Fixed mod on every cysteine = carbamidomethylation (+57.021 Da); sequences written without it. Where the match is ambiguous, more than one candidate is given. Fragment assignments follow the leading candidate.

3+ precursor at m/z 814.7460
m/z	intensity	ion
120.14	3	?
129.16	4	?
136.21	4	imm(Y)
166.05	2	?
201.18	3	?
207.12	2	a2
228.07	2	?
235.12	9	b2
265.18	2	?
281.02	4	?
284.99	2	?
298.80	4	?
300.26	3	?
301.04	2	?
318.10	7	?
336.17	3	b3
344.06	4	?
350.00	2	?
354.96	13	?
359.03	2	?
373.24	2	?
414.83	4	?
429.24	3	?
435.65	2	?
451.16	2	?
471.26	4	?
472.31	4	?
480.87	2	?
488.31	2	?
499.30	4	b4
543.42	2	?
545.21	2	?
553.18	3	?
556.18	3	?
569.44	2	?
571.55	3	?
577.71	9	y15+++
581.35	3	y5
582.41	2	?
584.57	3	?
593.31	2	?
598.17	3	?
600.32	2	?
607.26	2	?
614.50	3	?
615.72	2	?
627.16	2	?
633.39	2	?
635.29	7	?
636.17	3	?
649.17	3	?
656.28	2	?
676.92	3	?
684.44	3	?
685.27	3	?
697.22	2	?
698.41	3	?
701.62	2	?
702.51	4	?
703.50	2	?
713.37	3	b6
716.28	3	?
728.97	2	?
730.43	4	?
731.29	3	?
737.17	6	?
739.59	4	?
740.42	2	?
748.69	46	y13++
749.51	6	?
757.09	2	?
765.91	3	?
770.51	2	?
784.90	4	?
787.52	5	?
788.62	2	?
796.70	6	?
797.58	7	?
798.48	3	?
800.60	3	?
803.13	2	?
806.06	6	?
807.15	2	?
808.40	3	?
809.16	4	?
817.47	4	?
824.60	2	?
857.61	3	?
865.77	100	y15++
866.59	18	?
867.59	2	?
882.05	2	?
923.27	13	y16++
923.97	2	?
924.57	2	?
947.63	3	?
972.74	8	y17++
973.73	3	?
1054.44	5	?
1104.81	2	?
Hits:
- FSTYVDPHPESGPQYRPLVPR	99%
Modified residues: none | Formula: C112H164N30O32 | Precursor mass error: +1.4 ppm | Share of listed intensity explained: 41% | Bond coverage: 7 of 20 | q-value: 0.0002 | Order taken from the database: F1-S2, P7-H8, P9-R16, P17-R21

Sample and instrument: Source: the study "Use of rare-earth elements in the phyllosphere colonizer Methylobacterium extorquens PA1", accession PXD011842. The sample originates from Methylorubrum extorquens PA1. Experimental condition: strain: PA1; material: bacterial cells; setting: in planta (Arabidopsis thaliana phyllosphere). Cleaved with trypsin. MS2 spectra: HCD, acquired on Orbitrap Fusion. Fragment tolerance: 0.5 m/z.